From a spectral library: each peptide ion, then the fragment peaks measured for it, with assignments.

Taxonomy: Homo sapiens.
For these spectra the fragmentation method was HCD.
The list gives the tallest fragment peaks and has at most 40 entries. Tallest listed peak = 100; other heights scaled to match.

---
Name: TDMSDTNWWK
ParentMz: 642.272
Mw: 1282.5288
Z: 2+
Mz: [120.080, 129.066, 129.102, 130.086, 136.075, 145.097, 147.113, 159.092, 171.076, 173.055, 189.087, 191.085, 216.097, 217.082, 219.079, 233.164, 261.159, 284.160, 301.129, 313.114, 331.124, 333.192, 400.147, 402.177, 415.255, 418.156, 519.271, 576.240, 586.228, 604.236, 633.315, 718.253, 734.362, 735.279, 849.387, 919.408, 936.421, 1067.461, 1101.514, 1182.501]
rel_int: [7, 20, 10, 14, 8, 13, 17, 25, 62, 8, 55, 8, 7, 100, 21, 9, 11, 8, 7, 7, 8, 39, 10, 9, 8, 13, 24, 9, 7, 17, 8, 7, 20, 8, 23, 7, 49, 19, 7, 8]
label: [null, null, "y1-H2O", "y1-NH3", null, null, "y1", "immonium W", null, null, "a2", "internal MS-CO", "internal TN", "b2", "internal MS", null, null, null, "internal NW", "internal DTN-H2O", "internal DTN", "y2", null, "internal TNW", null, "internal SDTN", "y3", null, null, null, "y4", null, "y5", null, "y6", null, "y7", "y8", null, null]
Probability correct: 0.99